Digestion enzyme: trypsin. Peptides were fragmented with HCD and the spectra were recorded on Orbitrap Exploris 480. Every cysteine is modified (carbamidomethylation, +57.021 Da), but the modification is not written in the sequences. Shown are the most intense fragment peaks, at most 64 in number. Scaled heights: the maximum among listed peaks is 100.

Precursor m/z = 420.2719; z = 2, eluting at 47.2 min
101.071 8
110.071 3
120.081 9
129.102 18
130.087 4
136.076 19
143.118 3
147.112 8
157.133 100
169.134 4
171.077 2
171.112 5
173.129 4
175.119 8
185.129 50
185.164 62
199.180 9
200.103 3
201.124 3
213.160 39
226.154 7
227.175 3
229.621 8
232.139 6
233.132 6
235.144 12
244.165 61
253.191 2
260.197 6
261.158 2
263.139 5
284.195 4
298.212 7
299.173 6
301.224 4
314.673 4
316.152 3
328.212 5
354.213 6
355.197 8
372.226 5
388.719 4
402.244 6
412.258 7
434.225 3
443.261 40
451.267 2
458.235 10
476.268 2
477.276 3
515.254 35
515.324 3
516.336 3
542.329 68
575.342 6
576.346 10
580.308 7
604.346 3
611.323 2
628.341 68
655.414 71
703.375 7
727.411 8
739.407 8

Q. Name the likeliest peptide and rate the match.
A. ALIVAQPK
Posterior probability: 0.99

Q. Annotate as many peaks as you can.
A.
  101.071 imm. Q
  129.102 y1-H2O
  130.087 y1-NH3
  143.118 int. VA-CO
  147.112 y1
  157.133 a2
  171.112 int. VA
  185.129 b2
  199.180 int. LI-CO
  200.103 int. AQ
  226.154 y2-H2O
  227.175 int. LI
  244.165 y2
  284.195 int. IVA
  298.212 b3
  299.173 int. VAQ
  328.212 y6(2+)
  354.213 y3-H2O
  355.197 y3-NH3
  372.226 y3
  412.258 int. IVAQ
  443.261 y4
  542.329 y5
  655.414 y6
Another precursor seems to contribute: IVIGPEGR (2+, m/z 420.75): y1 175.119, b2 213.160, y2 232.139, y4 458.235, y5 515.254, y6 628.341, y7 727.411